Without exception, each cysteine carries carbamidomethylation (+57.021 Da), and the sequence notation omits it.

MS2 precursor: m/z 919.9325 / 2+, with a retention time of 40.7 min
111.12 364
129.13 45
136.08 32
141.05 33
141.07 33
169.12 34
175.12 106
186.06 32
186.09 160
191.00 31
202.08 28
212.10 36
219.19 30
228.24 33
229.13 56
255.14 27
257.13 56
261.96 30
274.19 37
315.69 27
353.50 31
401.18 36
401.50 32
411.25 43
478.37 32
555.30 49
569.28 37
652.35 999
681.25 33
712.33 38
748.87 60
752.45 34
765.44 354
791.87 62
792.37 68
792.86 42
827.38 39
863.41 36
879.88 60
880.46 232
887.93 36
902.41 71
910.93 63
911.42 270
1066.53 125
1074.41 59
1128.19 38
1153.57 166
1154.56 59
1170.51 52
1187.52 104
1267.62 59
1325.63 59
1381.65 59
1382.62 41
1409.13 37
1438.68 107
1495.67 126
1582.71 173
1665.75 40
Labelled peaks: 175.12 y_1 | 274.19 y_2 | 411.25 y_3 | 555.30 y_5 | 652.35 y_6 | 765.44 y_7 | 880.46 y_8 | 1066.53 y_9 | 1153.57 y_10 | 1267.62 y_11 | 1381.65 y_13 | 1438.68 y_14 | 1582.71 y_16 | 791.87 y_16++ | 827.38 y_17++ | 186.09 b_3 | 257.13 b_4 | 401.18 b_6 | 1074.41 b_13 | 1187.52 b_14 | 229.13 a_4 | 910.93 parent-H2O++ | 911.42 parent-NH3++ | 202.08 internal NS | 792.37 y_16++ iso1
Likeliest peptide: GGAASGGGGNSWDLPGSHVR - 0.99
Mods: none | Molecular formula: C76H115N27O27 | Theoretical neutral mass: 1837.8456 Da | Explained intensity: 66% | Species: Homo sapiens | Observed mass: 1837.850 Da

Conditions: Derived from Homo sapiens. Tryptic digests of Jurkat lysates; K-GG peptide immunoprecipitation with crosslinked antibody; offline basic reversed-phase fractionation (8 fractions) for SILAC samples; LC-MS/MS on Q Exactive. Recorded for this sample: extract: K-GG peptide immunoprecipitation; treatment: none. Fragmentation was carried out by HCD.